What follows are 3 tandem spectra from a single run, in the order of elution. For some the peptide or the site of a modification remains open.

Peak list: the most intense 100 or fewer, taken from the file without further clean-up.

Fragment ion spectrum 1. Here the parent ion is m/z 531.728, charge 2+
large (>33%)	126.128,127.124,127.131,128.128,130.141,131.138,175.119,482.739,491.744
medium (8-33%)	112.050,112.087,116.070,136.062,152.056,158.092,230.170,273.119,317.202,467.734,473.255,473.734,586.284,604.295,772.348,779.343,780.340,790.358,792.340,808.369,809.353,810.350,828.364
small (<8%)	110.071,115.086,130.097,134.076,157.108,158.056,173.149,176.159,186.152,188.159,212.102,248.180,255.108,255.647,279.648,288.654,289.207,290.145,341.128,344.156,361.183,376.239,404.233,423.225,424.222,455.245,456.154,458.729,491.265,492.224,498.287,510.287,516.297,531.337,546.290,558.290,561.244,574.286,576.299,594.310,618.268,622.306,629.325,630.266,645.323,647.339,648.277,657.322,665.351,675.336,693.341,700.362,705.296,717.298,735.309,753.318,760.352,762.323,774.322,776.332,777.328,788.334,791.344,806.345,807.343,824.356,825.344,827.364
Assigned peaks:
y1: 175.119
y2: 290.145
y3: 361.183
y4: 492.224
b1: 317.202
b2: 404.233
y1-18: 157.108
y1-17: 158.092
y2-17: 273.119
y3-17: 344.156
y5-98: 561.244
y6-98: 648.277
b3-98: 473.255
b4-98: 604.295
b5-98: 675.336
b6-98: 790.358
a1: 289.207
a2: 376.239
parent-98^2+: 482.739
R-17 immonium: 112.087
cleaved tag: 230.170
tag reporter: 126.128
tag reporter: 127.124
tag reporter: 127.131
tag reporter: 128.128
tag reporter: 130.141
tag reporter: 131.138
Sequence: [+229.1629]-SSS[+79.9663]MADR
Confidence: firm, 98%
Close rivals: none close
Elemental formula: C35[13C]4H69N11[15N]O18PS
Monoisotopic mass: 1061.4416 Da
Intensity explained: 59%
Backbone bonds with an ion: 6 of 6

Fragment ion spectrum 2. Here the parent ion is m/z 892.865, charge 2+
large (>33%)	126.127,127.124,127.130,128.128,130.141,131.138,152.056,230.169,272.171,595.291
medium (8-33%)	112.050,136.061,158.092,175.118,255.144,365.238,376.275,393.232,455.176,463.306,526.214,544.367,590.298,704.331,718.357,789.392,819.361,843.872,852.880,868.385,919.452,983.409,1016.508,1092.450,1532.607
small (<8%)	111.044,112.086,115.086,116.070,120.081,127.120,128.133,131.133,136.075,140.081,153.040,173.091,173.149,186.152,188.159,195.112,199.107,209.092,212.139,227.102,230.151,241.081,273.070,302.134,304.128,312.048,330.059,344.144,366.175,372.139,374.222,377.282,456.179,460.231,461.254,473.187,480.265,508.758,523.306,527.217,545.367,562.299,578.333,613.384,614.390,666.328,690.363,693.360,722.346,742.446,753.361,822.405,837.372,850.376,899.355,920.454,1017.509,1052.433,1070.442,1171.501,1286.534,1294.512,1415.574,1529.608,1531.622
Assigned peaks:
y1: 175.118
y2: 272.171
b1: 393.232
b2: 480.265
b3: 595.291
b4: 666.328
b5: 753.361
b6: 868.385
b7: 983.409
y1-17: 158.092
y2-17: 255.144
y6-98: 704.331
y7-98: 819.361
y10-98: 1092.450
y12-98: 1294.512
b6-18: 850.376
b8-98: 1052.433
b10-98: 1286.534
b11-98: 1415.574
a1: 365.238
parent-98^2+: 843.872
internal-EP-28: 199.107
internal-EP-18: 209.092
internal-EP: 227.102
R-17 immonium: 112.086
F immonium: 120.081
Y immonium: 136.075
cleaved tag: 230.169
tag reporter: 126.127
tag reporter: 127.120
tag reporter: 127.124
tag reporter: 127.130
tag reporter: 128.128
tag reporter: 128.133
tag reporter: 130.141
tag reporter: 131.133
tag reporter: 131.138
Sequence: [+229.1629]-YSDASDDS[+79.9663]FSEPR
Confidence: fair, 75%
Close rivals: [+229.1629]-YSDASDDSFS[+79.9663]EPR [speculative, 25%]
Same sequence; the site is what is uncertain.

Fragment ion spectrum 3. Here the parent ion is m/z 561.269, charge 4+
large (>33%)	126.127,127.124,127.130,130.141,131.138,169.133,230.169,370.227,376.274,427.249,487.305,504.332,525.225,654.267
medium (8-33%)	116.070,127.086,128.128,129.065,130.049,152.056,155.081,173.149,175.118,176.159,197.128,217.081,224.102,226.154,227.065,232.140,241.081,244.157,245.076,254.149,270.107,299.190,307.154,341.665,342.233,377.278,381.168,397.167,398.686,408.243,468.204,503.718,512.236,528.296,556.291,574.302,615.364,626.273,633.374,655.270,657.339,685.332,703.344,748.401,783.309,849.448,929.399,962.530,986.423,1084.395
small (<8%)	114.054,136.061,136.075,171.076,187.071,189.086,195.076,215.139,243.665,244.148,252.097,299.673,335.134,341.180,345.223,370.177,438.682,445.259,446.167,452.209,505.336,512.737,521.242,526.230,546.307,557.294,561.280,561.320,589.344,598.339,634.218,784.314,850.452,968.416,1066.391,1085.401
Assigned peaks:
y1: 376.274
y2: 504.332
y3: 633.374
y4: 748.401
y5: 849.448
y6: 962.530
b1: 397.167
b2: 468.204
b3: 525.225
b4: 654.267
b5: 783.309
b8: 1084.395
y2-17: 487.305
y2-17^2+: 244.157
y3-18: 615.364
y10-17^2+: 657.339
b2-98: 370.227
b3-98: 427.249
b4-98: 556.291
b5-98: 685.332
b7-98: 929.399
b8-98: 986.423
b8-18: 1066.391
a4: 626.273
internal-GP-28: 127.086
internal-AG: 129.065
internal-GP: 155.081
internal-PV-28: 169.133
internal-GE: 187.071
internal-TD-28: 189.086
internal-PV: 197.128
internal-LT: 215.139
internal-TD: 217.081
internal-ED-18: 227.065
internal-ED: 245.076
internal-GPV: 254.149
internal-DGP: 270.107
cleaved tag: 230.169
tag reporter: 126.127
tag reporter: 127.124
tag reporter: 127.130
tag reporter: 128.128
tag reporter: 130.141
tag reporter: 131.138
y1 iso1: 377.278
y2 iso1: 505.336
b3 iso1: 526.230
b4-98 iso1: 557.294
b4 iso1: 655.270
b5 iso1: 784.314
y5 iso1: 850.452
b8 iso1: 1085.401
Sequence: [+229.1629]-S[+79.9663]AGEEEDGPVLTDEQK[+229.1629]
Confidence: firm, 99%
Close rivals: none close
Elemental formula: C85[13C]8H151N20[15N]2O39P
Monoisotopic mass: 2241.0455 Da
Intensity explained: 70%
Backbone bonds with an ion: 12 of 15

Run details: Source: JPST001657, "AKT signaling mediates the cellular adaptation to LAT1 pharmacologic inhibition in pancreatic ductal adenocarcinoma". The biological source of the sample is Homo sapiens. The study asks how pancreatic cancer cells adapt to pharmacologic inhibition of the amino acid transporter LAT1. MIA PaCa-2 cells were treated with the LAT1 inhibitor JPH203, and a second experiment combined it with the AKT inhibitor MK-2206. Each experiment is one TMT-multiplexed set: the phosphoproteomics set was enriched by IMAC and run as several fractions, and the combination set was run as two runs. Cell lysates digested, labelled with tandem mass tags, phosphopeptides enriched by immobilized metal affinity chromatography (stepwise elution fractions); LC-MS/MS on a Q Exactive with MS2-based TMT quantitation. Protease used: trypsin. Which instrument? Q Exactive.